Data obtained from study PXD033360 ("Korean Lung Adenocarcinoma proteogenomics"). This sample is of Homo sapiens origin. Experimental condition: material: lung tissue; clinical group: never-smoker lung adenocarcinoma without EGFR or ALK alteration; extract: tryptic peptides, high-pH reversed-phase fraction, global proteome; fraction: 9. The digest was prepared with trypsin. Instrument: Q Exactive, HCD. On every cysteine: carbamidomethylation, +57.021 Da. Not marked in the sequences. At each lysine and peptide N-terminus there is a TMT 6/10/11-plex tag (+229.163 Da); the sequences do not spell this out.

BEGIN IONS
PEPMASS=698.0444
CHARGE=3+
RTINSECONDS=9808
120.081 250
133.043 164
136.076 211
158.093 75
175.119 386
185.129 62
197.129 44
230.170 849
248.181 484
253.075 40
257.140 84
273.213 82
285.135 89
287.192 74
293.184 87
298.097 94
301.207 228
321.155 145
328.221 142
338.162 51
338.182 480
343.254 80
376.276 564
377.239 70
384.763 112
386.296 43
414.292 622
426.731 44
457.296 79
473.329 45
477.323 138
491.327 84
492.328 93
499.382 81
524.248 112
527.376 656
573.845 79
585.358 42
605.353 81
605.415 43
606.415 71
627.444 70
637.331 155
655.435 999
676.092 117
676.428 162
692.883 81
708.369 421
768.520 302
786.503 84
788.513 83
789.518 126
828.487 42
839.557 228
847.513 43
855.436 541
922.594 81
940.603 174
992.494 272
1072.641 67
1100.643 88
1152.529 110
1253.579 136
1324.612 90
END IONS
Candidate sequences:
#1 ALIQLATCHFALGEYR [99%]
PTMs: only the fixed ones | Explained intensity: 73% | Bonds covered: 14 of 15 | From protein: Integrator complex subunit 10 (INTS10, Q9NVR2) | Measured neutral mass: 2091.111 Da | Order taken from the database: G13-E14
Peaks accounted for: 655.435 [b4], 230.170 [whole tag], 527.376 [b3], 414.292 [b2], 855.436 [y7], 338.182 [y2], 708.369 [y6], 175.119 [y1], 768.520 [b5], 992.494 [y8], 120.081 [immonium F], 301.207 [b1], 839.557 [b6], 136.076 [immonium Y], 940.603 [b7], 133.043 [immonium C(cam)], 637.331 [y5], 321.155 [y2-NH3], 1253.579 [y10], 524.248 [y4], 1152.529 [y9], 298.097 [internal CH], 1324.612 [y11], 285.135 [internal HF], 1100.643 [b8], 257.140 [internal HF-CO], 273.213 [a1], 692.883 [b10++], 922.594 [b7-H2O], 499.382 [a3], 158.093 [y1-NH3], 627.444 [a4], 1072.641 [a8], 185.129 [internal LA], 386.296 [a2]